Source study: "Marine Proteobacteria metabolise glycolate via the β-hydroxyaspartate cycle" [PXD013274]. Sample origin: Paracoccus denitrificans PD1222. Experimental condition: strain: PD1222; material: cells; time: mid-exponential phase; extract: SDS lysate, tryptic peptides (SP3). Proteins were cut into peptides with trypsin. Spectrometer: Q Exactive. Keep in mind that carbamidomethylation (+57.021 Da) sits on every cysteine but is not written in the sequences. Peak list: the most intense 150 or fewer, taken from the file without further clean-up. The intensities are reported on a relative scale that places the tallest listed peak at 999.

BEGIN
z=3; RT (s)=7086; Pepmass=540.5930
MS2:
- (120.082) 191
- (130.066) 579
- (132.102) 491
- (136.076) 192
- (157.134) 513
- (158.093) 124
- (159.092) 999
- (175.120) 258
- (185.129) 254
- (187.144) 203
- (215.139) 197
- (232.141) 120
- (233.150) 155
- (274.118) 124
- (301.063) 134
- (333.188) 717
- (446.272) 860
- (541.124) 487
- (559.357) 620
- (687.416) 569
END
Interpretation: MDWEGWQQLLTGR
Confidence in the match: 99%
Modified residues: none; Elemental formula: C72H106N20O21S; Monoisotopic mass: 1618.7562 Da; Precursor mass error: +0.6 ppm; Matched intensity: 60%; Backbone bonds with an ion: 6 of 12; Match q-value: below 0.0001; Protein match: cysteine-S-conjugate beta-lyase (Pden_0648, A1AZR6); Order not shown by the fragments: M1-Q7
Assignments: 159.092 (imm. W), 446.272 (y4), 333.188 (y3), 559.357 (y5), 687.416 (y6), 175.120 (y1), 187.144 (internal LT-CO), 215.139 (internal LT), 158.093 (y1-NH3), 232.141 (y2)